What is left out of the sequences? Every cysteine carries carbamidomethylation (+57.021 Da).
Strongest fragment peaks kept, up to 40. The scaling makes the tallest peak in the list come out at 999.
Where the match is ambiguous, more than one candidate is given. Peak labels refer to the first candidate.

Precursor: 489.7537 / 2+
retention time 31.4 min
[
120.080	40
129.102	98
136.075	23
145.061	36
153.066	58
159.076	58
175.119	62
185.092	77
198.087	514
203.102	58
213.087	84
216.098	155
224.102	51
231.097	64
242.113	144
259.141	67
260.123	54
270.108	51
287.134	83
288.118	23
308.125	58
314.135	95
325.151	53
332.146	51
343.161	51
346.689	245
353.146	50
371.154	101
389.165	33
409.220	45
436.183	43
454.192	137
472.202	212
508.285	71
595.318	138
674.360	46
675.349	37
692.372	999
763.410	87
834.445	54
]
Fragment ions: imm. F (120.080), b2 (145.061), internal SA (159.076), y1 (175.119), internal PS (185.092), b3-H2O (198.087), b3 (216.098), a4 (259.141), b4 (287.134), y6++ (346.689), y3 (409.220), y4 (508.285), y5 (595.318), y6-H2O (674.360), y6-NH3 (675.349), y6 (692.372), y7 (763.410), y8 (834.445)
Rank 1: GSAAPSVFSR - 99%
Taxon: Homo sapiens | Residues whose order the peaks leave open: G1-S2, F8-S9

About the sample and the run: The sample was prepared from Homo sapiens. The fragments were produced by HCD.